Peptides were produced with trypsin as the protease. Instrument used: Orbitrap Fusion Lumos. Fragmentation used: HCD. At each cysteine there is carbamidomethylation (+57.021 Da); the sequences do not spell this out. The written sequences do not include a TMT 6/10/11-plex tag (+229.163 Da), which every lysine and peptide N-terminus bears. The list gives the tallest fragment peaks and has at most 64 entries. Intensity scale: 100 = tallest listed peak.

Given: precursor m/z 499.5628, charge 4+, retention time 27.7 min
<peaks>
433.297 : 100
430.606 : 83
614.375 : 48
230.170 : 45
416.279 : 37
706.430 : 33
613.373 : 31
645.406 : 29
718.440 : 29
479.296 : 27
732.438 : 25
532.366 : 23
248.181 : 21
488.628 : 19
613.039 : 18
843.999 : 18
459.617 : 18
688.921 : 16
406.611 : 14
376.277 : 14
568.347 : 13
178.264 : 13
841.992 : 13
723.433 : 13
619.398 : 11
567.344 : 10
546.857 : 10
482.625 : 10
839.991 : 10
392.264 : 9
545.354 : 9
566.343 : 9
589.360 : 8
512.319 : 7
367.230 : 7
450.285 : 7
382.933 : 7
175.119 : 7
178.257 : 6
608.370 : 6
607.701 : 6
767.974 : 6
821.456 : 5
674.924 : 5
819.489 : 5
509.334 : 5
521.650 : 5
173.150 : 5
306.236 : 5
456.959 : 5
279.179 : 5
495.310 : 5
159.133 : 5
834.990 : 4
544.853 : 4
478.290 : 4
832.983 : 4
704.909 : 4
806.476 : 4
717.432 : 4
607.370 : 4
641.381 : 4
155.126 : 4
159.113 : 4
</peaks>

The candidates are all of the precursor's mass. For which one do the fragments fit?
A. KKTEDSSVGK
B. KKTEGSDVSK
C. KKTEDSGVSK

Option A.

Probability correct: 99%
Fragment matches:
376.277,y1
433.297,y2
532.366,y3
619.398,y4
706.430,y5
821.456,y6
704.909,y9++
392.264,b4+++
645.406,b5++
430.606,b5+++
688.921,b6++
459.617,b6+++
732.438,b7++
488.628,b7+++
521.650,b8+++
723.433,b7-H2O++
495.310,precursor-NH3++++
230.170,whole tag